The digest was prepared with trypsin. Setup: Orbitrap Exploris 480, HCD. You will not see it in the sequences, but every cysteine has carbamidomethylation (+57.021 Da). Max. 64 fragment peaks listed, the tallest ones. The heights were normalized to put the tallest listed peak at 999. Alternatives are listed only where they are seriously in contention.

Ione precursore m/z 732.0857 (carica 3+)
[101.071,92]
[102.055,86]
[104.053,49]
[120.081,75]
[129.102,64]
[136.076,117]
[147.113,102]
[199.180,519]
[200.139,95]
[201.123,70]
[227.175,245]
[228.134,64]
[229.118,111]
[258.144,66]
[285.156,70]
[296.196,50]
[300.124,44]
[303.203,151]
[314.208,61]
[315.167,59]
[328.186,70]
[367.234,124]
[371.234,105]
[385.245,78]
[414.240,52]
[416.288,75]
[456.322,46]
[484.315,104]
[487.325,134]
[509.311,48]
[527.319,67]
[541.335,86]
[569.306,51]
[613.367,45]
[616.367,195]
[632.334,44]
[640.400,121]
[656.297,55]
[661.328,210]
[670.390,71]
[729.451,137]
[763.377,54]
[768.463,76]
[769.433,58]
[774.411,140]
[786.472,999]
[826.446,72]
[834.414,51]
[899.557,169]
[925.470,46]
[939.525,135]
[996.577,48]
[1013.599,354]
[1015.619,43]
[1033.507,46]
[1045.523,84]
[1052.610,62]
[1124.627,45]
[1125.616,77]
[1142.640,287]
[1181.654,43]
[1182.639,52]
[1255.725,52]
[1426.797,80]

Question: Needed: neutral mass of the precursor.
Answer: Mass (neutral) 2193.235 Da, computed as (m/z − 1.00728) × 3.

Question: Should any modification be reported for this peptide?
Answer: Negative.

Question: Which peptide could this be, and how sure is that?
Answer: LISAVGVQGNIENLGLEALGVK
Confidence: 99%

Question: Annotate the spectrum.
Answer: immonium Q at 101.071; immonium E at 102.055; y1-H2O at 129.102; y1 at 147.113; a2 at 199.180; int. VQ-CO at 200.139; int. IS at 201.123; b2 at 227.175; int. VQ at 228.134; int. SAV at 258.144; int. GVQ at 285.156; b3-H2O at 296.196; y3 at 303.203; b3 at 314.208; int. SAVG at 315.167; b4-H2O at 367.234; b4 at 385.245; y4 at 416.288; a5 at 456.322; b5 at 484.315; y5 at 487.325; b6 at 541.335; y6 at 616.367; b7 at 640.400; y7 at 729.451; b8 at 768.463; y8 at 786.472; y9 at 899.557; b10 at 939.525; y10-NH3 at 996.577; y10 at 1013.599; b11 at 1052.610; y11-H2O at 1124.627; y11-NH3 at 1125.616; y11 at 1142.640; b12 at 1181.654; y12 at 1255.725; y14 at 1426.797